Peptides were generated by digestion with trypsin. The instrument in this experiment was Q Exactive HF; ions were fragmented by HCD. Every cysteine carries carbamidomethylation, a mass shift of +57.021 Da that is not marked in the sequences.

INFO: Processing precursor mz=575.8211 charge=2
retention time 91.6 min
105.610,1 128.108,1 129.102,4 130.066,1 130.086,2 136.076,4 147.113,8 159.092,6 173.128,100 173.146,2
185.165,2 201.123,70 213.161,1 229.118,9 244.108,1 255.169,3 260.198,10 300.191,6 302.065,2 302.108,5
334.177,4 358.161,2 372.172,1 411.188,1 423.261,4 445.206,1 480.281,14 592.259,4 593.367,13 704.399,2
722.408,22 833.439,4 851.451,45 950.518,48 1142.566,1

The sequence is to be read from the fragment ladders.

The precursor at m/z 575.8211 with charge 2+ has a neutral mass of 1149.628 Da.

y ions: C-terminus first, starting mass water plus a proton (19.018):
y1 147.113: +128.095 = K
y2 260.198: +113.085 = L/I
y3 423.261: +163.063 = Y
y4 480.281: +57.020 = G
y5 593.367: +113.086 = L/I
y6 722.408: +129.041 = E
y7 851.451: +129.043 = E
y8 950.518: +99.067 = V
Intact peptide (MH+) less the final y ion: 200.12 = perhaps L/I + S, or T + V (order unknown)

b series read N-terminus first; origin at a proton (1.007):
b2 201.123: +200.116 = perhaps L/I + S, or T + V (order unknown)
b3 300.191: +99.068 = V

Sequence with mass gaps: [200.116]VEELGYLK. Each L may be isoleucine.

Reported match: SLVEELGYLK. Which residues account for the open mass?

200.116 = SL (calculated 200.116)
Calculated mass 1149.628 Da; observed 1149.628 Da.

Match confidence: 99%
Peak annotations: 173.128 = a2, 201.123 = b2, 950.518 = y8, 851.451 = y7, 722.408 = y6, 480.281 = y4, 593.367 = y5, 260.198 = y2, 229.118 = internal VE, 147.113 = y1, 300.191 = b3, 423.261 = y3, 334.177 = internal LGY, 129.102 = y1-H2O, 833.439 = y7-H2O, 136.076 = imm Y, 185.165 = internal LV-CO, 358.161 = internal VEE, 130.086 = y1-NH3, 704.399 = y6-H2O, 213.161 = internal LV